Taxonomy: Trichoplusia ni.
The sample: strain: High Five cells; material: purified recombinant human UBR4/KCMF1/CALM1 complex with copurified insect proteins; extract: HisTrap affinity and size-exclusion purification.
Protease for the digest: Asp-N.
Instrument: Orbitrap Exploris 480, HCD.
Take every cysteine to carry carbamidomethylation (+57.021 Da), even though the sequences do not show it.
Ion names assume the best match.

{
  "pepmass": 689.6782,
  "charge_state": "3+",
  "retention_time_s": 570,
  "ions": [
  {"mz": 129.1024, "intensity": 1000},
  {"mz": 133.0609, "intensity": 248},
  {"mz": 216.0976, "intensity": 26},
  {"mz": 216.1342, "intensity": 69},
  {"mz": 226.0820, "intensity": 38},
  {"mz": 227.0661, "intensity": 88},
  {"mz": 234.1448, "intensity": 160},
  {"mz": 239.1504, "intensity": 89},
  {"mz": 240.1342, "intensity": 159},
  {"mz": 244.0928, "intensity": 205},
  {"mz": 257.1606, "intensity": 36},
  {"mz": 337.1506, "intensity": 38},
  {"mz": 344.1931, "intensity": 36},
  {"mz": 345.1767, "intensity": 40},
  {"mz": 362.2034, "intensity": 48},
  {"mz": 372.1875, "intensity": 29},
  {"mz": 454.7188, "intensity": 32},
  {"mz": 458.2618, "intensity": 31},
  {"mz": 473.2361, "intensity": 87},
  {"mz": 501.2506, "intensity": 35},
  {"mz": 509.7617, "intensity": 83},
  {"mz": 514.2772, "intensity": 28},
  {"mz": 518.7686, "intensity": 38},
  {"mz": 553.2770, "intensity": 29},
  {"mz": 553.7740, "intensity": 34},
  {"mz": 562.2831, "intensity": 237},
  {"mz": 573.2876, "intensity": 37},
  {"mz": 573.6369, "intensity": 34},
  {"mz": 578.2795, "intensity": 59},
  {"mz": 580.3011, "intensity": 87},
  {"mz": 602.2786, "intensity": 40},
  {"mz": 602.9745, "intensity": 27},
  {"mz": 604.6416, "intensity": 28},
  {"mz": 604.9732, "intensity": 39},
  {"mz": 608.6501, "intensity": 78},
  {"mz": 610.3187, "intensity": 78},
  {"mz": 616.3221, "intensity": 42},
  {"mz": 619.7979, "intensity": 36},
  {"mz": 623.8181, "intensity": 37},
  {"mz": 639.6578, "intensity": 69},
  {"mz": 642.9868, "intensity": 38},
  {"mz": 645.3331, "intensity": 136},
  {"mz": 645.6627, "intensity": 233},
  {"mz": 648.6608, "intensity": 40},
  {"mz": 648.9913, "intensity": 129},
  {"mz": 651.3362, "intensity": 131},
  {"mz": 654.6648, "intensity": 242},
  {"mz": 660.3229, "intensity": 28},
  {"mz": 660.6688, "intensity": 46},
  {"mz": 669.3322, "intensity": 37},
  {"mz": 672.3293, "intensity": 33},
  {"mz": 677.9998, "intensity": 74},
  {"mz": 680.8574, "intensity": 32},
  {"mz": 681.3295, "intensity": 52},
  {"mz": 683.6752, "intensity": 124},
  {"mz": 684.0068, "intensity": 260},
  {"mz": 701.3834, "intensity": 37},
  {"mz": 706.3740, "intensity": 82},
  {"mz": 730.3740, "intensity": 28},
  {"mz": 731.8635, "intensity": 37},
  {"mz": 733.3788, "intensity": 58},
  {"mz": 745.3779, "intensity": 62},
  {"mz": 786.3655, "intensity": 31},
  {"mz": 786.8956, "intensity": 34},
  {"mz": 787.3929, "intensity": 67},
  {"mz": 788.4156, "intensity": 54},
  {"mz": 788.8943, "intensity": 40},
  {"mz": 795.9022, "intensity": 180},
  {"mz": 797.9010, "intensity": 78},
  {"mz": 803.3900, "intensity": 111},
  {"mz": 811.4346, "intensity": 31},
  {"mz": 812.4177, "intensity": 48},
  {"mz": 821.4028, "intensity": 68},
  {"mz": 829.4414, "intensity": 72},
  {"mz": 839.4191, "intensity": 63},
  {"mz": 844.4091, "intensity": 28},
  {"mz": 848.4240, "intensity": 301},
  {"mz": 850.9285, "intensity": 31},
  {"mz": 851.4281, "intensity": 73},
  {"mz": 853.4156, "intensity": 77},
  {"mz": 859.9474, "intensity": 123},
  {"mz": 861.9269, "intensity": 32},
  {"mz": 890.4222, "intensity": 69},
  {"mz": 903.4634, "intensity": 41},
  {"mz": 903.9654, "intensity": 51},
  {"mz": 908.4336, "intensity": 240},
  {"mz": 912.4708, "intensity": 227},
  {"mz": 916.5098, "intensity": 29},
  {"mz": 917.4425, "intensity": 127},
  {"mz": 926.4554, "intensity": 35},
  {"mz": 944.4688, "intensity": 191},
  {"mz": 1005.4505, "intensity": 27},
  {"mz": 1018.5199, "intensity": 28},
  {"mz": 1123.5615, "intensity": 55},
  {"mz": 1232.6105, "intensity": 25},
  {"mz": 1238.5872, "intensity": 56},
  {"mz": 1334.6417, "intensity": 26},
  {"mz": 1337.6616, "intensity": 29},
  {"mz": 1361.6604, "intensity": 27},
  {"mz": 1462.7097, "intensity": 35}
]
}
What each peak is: 234.1448: y_2 +KS | 362.2034: y_3 +Q | 578.2795: y_5 +SE | 706.3740: y_6 +K | 821.4028: y_7 +D | 908.4336: y_8 +S | 454.7188: y_8++ | 518.7686: y_9++ +K | 1123.5615: y_10 +S | 562.2831: y_10++ | 1238.5872: y_11 +D | 619.7979: y_11++ | 1337.6616: y_12 +V | 669.3322: y_12++ | 733.3788: y_13++ +K | 797.9010: y_14++ +E | 848.4240: y_15++ +T | 912.4708: y_16++ +K | 608.6501: y_16+++ | 651.3362: y_17+++ +Q | 244.0928: b_2 +DQ | 372.1875: b_3 +K | 473.2361: b_4 +T | 602.2786: b_5 +E | 730.3740: b_6 +K | 829.4414: b_7 +V | 944.4688: b_8 +D | 580.3011: b_10++ +SK | 623.8181: b_11++ +S | 1361.6604: b_12 +D | 681.3295: b_12++ | 745.3779: b_13++ +K | 788.8943: b_14++ +S | 853.4156: b_15++ +E | 917.4425: b_16++ +Q | 216.1342: y_2-H2O | 345.1767: y_3-NH3 | 803.3900: y_7-H2O | 890.4222: y_8-H2O | 1018.5199: y_9-H2O | 509.7617: y_9-H2O++ | 553.2770: y_10-H2O++ | 553.7740: y_10-NH3++ | 660.3229: y_12-H2O++ | 839.4191: y_15-H2O++ | 903.4634: y_16-H2O++ | 903.9654: y_16-NH3++ | 226.0820: b_2-H2O | 227.0661: b_2-NH3 | 811.4346: b_7-H2O | 812.4177: b_7-NH3 | 926.4554: b_8-H2O | 672.3293: b_12-H2O++ | 844.4091: b_15-H2O++ | 216.0976: a_2 | 344.1931: a_3 | 683.6752: p-H2O+++ | 684.0068: p-NH3+++ | 257.1606: internal-QK | 458.2618: internal-TEKV
Hits:
1. DQKTEKVDSKSDKSEQKS | 99%
Mods: none; Calculated monoisotopic mass: 2066.0128 Da; Explained intensity: 55%; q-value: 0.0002; Organism: Trichoplusia ni; Measured neutral mass: 2066.013 Da; Residues the ladder does not order: K17-S18